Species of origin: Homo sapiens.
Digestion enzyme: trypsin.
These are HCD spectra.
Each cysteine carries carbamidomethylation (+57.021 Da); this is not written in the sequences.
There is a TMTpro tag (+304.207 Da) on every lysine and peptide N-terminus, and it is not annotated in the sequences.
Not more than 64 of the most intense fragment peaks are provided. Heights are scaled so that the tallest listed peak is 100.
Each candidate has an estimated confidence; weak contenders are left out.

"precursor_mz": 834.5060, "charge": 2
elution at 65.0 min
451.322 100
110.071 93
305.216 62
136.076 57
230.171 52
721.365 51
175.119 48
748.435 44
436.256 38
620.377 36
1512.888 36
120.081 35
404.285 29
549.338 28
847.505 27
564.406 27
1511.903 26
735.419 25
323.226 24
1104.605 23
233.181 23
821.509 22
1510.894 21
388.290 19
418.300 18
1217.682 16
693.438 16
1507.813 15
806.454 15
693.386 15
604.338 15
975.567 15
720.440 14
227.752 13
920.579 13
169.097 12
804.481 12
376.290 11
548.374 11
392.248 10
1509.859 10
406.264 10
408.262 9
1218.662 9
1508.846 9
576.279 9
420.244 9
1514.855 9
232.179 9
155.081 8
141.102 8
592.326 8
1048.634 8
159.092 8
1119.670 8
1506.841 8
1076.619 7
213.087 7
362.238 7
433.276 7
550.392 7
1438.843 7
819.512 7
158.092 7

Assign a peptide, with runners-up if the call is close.
MLAQVQELK, probability 99%

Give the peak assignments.
m/z 305.216: cleaved tag
m/z 408.262: a_1
m/z 436.256: b_1
m/z 451.322: y_1
m/z 549.338: b_2
m/z 564.406: y_2
m/z 620.377: b_3
m/z 720.440: a_4
m/z 748.435: b_4
m/z 804.481: y_4-NH3
m/z 819.512: a_5
m/z 821.509: y_4
m/z 847.505: b_5
m/z 920.579: y_5
m/z 975.567: b_6
m/z 1048.634: y_6
m/z 1076.619: a_7
m/z 1104.605: b_7
m/z 1119.670: y_7
m/z 1217.682: b_8